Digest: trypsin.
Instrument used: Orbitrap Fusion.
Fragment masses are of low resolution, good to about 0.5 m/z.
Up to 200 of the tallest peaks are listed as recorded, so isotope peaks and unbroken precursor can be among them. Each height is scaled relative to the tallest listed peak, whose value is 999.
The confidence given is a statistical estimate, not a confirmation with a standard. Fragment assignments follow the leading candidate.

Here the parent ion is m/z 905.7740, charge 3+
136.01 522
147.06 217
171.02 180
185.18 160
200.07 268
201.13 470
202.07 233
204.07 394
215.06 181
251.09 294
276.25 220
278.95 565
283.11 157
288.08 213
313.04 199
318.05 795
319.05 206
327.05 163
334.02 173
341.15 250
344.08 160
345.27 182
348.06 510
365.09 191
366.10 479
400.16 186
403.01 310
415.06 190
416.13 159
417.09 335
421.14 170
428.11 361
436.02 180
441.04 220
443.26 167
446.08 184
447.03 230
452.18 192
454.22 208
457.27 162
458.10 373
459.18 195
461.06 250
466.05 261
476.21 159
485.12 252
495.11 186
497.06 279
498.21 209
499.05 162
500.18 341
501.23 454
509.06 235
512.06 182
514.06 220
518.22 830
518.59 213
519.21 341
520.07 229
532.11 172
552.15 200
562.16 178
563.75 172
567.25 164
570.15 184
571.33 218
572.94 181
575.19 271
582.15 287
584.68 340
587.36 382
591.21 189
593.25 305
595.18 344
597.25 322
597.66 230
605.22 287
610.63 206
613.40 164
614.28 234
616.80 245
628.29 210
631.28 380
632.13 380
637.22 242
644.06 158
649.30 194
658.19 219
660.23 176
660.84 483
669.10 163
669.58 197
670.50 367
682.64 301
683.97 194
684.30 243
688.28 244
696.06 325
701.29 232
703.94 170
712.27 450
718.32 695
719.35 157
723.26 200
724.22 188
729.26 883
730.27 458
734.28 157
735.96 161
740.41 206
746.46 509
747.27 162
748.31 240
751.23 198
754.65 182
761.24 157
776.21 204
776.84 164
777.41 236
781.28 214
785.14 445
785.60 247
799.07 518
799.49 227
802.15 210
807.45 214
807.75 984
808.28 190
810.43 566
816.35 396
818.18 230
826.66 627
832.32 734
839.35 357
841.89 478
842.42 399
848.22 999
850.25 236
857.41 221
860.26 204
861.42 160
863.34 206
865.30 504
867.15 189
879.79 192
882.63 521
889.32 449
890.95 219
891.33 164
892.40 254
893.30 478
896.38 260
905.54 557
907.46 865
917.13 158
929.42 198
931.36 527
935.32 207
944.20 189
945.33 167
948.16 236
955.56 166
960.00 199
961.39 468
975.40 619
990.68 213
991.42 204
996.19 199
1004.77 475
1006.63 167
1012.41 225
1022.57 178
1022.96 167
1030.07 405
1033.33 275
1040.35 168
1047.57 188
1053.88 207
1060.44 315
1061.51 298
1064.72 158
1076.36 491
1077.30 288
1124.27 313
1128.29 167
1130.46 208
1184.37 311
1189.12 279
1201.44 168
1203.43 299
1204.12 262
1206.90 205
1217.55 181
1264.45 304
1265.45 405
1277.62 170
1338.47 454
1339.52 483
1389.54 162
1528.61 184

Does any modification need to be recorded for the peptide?
None to report.

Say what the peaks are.
147.06 -> y1, 204.07 -> y2, 318.05 -> y3, 417.09 -> y4, 518.22 -> y5, 631.28 -> y6, 718.32 -> y7, 832.32 -> y8, 961.39 -> y9, 1076.36 -> y10, 1264.45 -> y12, 278.95 -> b2, 366.10 -> b3, 497.06 -> b4, 1338.47 -> b12, 614.28 -> y6-NH3, 701.29 -> y7-NH3, 991.42 -> b9-H2O, 136.01 -> Y immonium, 719.35 -> y7 iso1, 1077.30 -> y10 iso1

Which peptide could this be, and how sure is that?
YDSMLGTLKDVDISTDENSITVNGK (99%)